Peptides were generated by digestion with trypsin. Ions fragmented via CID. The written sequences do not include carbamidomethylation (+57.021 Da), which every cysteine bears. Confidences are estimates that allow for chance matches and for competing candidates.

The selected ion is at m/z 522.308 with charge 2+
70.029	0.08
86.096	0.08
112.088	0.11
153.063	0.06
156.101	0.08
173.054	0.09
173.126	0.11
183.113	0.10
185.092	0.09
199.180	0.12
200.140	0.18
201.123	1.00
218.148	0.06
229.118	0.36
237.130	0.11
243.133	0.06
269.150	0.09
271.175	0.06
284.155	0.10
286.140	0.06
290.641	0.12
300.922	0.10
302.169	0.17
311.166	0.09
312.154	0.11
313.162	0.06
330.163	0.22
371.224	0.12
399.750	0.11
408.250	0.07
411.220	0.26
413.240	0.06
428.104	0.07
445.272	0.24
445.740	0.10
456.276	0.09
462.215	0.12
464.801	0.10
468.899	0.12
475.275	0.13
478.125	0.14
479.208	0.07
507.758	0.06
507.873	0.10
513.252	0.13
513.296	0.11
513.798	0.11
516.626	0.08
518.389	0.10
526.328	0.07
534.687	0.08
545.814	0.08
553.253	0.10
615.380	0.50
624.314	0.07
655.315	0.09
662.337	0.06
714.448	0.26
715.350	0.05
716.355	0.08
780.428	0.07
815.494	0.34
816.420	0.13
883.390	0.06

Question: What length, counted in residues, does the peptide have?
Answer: 11 amino acid residues.

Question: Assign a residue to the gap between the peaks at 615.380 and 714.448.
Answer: The difference is 99.068, which corresponds to valine (V), residue mass 99.068.

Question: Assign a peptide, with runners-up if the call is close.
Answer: DLTVGIGLGAK [secure, 99%]

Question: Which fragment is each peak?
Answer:
218.148  y2
445.272  y5
615.380  y7
714.448  y8
815.494  y9
408.250  y9^2
464.801  y10^2
229.118  b2
330.163  b3
200.140  y2-H2O
371.224  y4-NH3
271.175  y6-NH3^2
456.276  y10-NH3^2
312.154  b3-H2O
411.220  b4-H2O
201.123  a2
302.169  a3
513.296  precursor-H2O^2
513.798  precursor-NH3^2
86.096  immonium L/I

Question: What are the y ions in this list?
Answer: y2, y5, y7, y8, y9 and y10.

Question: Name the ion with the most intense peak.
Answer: m/z 201.123 is labelled a2, which refers to the first 2 residues (DL), charge 1+, minus CO.

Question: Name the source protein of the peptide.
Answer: Uncharacterized protein (HFX_4034, I3R919), residues 149 to 159.